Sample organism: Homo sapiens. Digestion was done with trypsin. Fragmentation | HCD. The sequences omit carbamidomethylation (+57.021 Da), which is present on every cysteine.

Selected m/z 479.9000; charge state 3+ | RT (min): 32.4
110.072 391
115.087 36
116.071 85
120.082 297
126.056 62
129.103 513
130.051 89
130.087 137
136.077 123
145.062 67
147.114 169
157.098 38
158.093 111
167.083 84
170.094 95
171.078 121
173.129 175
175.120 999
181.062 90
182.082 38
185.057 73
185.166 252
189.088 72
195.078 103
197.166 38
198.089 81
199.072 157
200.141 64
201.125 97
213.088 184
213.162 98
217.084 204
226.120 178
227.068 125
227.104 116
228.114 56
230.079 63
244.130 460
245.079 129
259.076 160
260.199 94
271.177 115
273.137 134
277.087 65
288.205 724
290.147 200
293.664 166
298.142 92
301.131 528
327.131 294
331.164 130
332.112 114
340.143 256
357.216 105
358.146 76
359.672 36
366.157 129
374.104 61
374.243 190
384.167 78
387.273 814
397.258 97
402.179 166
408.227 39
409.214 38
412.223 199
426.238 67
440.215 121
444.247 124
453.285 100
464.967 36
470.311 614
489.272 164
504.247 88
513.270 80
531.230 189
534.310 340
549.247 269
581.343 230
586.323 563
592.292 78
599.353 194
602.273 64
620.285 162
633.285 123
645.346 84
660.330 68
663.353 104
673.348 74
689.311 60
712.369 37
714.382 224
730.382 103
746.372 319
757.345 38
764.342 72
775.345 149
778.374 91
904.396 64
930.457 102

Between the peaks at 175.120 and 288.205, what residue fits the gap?
With a residue mass of 113.084, leucine or isoleucine (L/I) matches the gap of 113.085.

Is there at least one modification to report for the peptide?
Yes. Reportable: oxidation on M9.

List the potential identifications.
KDSISEDEM(ox)VLR
Conf.: high, 90%

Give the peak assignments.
{"y1": 175.120, "y3": 387.273, "y2": 288.205, "y4-64": 470.311, "b2": 244.130, "y4": 534.310, "y6-64": 714.382, "y5-64": 599.353, "b2-18": 226.120, "b7": 775.345, "b3": 331.164, "b4": 444.247, "b2-17": 227.104, "y2-17": 271.177, "int. SED": 332.112, "y1-17": 158.093, "y5": 663.353, "y8-64": 930.457, "y6": 778.374, "y5-18": 645.346, "b5-18": 513.270, "b6": 660.330, "b4-18": 426.238, "b8": 904.396, "b7-18": 757.345}